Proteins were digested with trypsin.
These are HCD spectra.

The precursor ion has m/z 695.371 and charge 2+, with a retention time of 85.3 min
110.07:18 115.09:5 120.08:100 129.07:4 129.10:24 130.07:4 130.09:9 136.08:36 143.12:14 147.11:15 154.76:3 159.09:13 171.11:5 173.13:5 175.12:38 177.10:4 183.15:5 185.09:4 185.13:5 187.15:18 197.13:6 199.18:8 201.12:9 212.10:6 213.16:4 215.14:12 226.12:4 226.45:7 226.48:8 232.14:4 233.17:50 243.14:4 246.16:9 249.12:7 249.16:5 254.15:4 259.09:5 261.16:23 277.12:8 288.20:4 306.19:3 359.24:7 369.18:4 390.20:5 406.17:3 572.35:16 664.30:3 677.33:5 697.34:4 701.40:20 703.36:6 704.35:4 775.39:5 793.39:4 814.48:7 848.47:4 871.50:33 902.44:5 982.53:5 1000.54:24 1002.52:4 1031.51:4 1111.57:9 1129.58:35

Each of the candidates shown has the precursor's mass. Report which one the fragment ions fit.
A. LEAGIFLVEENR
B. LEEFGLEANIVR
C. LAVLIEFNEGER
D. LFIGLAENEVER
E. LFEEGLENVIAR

E, sequence LFEEGLENVIAR.

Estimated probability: 0.99
Fragment matches: 175.12 [y1], 246.16 [y2], 359.24 [y3], 572.35 [y5], 701.40 [y6], 814.48 [y7], 871.50 [y8], 1000.54 [y9], 1129.58 [y10], 261.16 [b2], 390.20 [b3], 1031.51 [b9], 982.53 [y9-H2O], 1111.57 [y10-H2O], 233.17 [a2], 143.12 [int. GL-CO], 171.11 [int. GL], 185.13 [int. IA], 213.16 [int. VI], 215.14 [int. LE-CO], 243.14 [int. LE], 249.12 [int. FE-CO], 259.09 [int. EE], 277.12 [int. FE], 406.17 [int. FEE], 120.08 [imm. F]